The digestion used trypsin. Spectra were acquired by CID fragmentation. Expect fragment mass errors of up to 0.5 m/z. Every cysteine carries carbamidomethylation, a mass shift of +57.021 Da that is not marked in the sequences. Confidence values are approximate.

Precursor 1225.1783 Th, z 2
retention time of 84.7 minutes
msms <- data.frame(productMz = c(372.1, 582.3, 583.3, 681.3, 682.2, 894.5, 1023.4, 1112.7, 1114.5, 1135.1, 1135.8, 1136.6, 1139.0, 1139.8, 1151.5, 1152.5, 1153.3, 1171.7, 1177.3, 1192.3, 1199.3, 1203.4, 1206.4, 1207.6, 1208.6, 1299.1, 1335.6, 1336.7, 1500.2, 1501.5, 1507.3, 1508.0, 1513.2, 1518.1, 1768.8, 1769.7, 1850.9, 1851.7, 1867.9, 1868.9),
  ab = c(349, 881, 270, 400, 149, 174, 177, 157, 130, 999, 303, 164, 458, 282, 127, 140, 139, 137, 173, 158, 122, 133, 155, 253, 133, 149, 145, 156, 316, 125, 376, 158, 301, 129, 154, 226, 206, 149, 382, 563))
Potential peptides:
- TSTQVALNWLIAQENVVPIPGAK: 0.90
PTMs: none
Calculated monoisotopic mass: 2448.3377 Da
Precursor error: +1.8 ppm
Explained intensity: 37%
Bonds covered: 7 of 22
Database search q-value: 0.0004
Measured neutral mass: 2448.342 Da
Order taken from the database: T1-L10, I11-A12, N15-V16, P18-I19, P20-K23
Annotation:
372.1: y4
582.3: y6
681.3: y7
894.5: y9
1023.4: y10
1151.5: y11
1335.6: y13
1114.5: b10
1768.8: b16
1867.9: b17
1850.9: b17-NH3
583.3: y6 M+1
682.2: y7 M+1
1851.7: b17-NH3 M+1